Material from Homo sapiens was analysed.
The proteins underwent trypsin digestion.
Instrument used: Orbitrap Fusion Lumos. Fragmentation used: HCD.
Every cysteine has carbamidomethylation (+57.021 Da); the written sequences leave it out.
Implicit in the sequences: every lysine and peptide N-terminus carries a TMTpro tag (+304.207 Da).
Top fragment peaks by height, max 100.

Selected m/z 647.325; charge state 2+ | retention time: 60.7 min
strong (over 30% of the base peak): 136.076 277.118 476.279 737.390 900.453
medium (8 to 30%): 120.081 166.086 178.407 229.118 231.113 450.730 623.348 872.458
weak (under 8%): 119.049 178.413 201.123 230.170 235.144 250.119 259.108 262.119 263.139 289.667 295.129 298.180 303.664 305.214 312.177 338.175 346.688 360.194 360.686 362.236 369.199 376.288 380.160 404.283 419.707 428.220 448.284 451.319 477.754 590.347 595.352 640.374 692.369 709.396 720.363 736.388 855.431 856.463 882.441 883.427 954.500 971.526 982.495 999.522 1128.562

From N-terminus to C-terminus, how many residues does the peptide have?
It has 8 residues.

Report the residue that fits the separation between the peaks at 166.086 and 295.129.
The gap comes to 129.043. The residue that fits is glutamate (E), residue mass 129.043.

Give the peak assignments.
166.086 -> y1 +F; 295.129 -> y2 +E; 362.236 -> b1 +G; 476.279 -> b2 +N; 623.348 -> b3 +F; 737.390 -> b4 +N; 900.453 -> b5 +Y; 999.522 -> b6 +V; 1128.562 -> b7 +E; 277.118 -> y2-H2O; 720.363 -> b4-NH3; 882.441 -> b5-H2O; 883.427 -> b5-NH3; 982.495 -> b6-NH3; 448.284 -> a2; 595.352 -> a3; 709.396 -> a4; 872.458 -> a5; 971.526 -> a6; 201.123 -> internal-VE-CO; 229.118 -> internal-VE; 235.144 -> internal-YV-CO; 262.119 -> internal-NF; 263.139 -> internal-YV; 120.081 -> imm(F); 136.076 -> imm(Y); 305.214 -> intact tag

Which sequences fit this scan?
{"GNFNYVEF": "99%"}

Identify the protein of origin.
Myosin regulatory light polypeptide 9 (MYL9, P24844), residues 152 to 159.